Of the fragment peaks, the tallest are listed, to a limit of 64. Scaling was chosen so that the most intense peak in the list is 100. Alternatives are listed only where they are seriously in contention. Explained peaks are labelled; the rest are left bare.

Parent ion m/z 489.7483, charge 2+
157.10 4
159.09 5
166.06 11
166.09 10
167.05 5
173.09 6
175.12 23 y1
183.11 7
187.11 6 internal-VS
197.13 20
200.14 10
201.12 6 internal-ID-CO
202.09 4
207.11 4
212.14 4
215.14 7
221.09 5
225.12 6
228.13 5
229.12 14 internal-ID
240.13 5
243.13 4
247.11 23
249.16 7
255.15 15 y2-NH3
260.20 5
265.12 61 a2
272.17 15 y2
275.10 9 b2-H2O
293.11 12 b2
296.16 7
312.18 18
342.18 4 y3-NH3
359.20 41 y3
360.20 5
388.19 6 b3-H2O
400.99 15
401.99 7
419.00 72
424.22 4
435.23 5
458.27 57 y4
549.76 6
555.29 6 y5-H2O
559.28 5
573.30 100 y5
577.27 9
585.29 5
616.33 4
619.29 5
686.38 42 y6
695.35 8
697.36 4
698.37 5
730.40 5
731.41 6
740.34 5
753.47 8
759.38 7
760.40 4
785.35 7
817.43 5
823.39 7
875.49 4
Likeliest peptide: EYIDVSPR [99%]
Mods: none
Molecular formula: C43H67N11O15
Theoretical neutral mass: 977.4818 Da
Share of listed intensity explained: 51%
Cleavages seen: 6 of 7
Specificity: one end was not made by the enzyme
Residues the ladder does not order: E1-Y2

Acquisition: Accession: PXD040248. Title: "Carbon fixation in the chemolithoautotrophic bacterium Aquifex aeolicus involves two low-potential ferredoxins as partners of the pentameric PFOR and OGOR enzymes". In terms of species, the sample is from Aquifex aeolicus. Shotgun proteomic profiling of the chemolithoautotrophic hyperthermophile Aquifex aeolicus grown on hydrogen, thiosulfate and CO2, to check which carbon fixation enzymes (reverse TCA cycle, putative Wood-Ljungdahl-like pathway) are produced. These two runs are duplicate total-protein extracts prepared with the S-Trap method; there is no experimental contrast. The sample: strain: VF5; material: cells; medium: SME mineral medium with thiosulfate under H2/CO2; time: late exponential phase; extract: total protein extract (5% SDS), S-Trap digestion. Enzyme used for proteolysis: trypsin. Peptides were fragmented with HCD and the spectra were recorded on Q Exactive.